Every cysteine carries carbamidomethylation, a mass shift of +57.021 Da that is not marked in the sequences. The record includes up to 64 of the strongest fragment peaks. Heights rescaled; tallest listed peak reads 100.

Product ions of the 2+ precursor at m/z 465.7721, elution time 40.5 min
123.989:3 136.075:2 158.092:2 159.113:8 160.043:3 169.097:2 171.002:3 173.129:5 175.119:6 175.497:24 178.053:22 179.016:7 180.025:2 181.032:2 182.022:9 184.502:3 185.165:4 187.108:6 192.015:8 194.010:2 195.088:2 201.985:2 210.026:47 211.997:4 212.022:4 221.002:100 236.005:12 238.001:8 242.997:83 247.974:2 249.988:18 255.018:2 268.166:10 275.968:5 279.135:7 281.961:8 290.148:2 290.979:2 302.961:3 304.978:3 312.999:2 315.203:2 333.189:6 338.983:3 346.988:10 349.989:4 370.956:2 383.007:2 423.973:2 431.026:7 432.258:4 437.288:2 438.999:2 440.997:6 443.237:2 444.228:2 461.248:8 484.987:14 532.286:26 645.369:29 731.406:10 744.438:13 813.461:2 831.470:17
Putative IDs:
#1 VSVLAQGTR	99%
Formula: C39H71N13O13
Theoretical neutral mass: 929.5294 Da
Backbone bonds with an ion: 7 of 8
Species: Mycobacterium tuberculosis
Measured neutral mass: 929.530 Da
Ions assigned:
| m/z | ion |
|---|---|
| 158.09 | y1-NH3 |
| 159.11 | a2 |
| 169.10 | b2-H2O |
| 175.12 | y1 |
| 187.11 | b2 |
| 268.17 | b3-H2O |
| 333.19 | y3 |
| 443.24 | y4-H2O |
| 461.25 | y4 |
| 532.29 | y5 |
| 645.37 | y6 |
| 744.44 | y7 |
| 813.46 | y8-H2O |
| 831.47 | y8 |

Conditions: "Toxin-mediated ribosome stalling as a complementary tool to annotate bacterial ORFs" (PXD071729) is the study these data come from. This one is from Mycobacterium tuberculosis H37Rv. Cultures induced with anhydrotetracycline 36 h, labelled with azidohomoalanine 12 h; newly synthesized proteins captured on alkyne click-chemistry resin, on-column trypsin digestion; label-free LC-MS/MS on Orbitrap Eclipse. The digest was prepared with trypsin. The instrument in this experiment was Orbitrap Eclipse.